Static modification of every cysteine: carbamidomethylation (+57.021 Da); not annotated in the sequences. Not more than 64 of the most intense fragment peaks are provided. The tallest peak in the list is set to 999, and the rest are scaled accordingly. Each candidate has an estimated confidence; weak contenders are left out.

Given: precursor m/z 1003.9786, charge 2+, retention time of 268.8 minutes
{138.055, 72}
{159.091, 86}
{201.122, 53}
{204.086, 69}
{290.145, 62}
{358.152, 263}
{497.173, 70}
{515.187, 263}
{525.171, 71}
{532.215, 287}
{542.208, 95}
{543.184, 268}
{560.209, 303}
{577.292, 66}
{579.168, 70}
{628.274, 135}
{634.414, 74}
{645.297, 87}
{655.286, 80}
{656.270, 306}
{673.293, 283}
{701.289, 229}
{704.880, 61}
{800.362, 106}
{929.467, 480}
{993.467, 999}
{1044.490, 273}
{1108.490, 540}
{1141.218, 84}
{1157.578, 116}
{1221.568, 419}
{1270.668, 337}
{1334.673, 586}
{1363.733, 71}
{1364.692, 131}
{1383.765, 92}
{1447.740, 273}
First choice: SDNGWIIIDPM(ox)TATETAR, 90%
Modified residues: oxidation on M11 | Monoisotopic mass: 2005.9415 Da | Share of listed intensity explained: 70% | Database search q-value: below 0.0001 | From protein: Metallo-beta-lactamase domain-containing protein (TRIADDRAFT_37642, B3RTI2) | Neutral mass: 2005.943 Da | Order not fixed by the main ion series: S1-W5, P10-A13, T14-R18
Explained peaks: 577.292 -> y5 | 993.467 -> y9 | 1108.490 -> y10 | 1221.568 -> y11 | 1447.740 -> y13 | 560.209 -> b5 | 673.293 -> b6 | 929.467 -> y9-CH4SO | 1044.490 -> y10-CH4SO | 1157.578 -> y11-CH4SO | 1270.668 -> y12-CH4SO | 543.184 -> b5-NH3 | 655.286 -> b6-H2O | 656.270 -> b6-NH3 | 532.215 -> a5 | 645.297 -> a6 | 358.152 -> int NGW | 159.091 -> W immonium

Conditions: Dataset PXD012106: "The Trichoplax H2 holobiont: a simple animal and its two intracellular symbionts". The sample was prepared from Trichoplax sp. H2. Sample conditions: material: whole animals. The peptides come from proteins digested with trypsin. Recorded with HCD fragmentation (instrument: Q Exactive).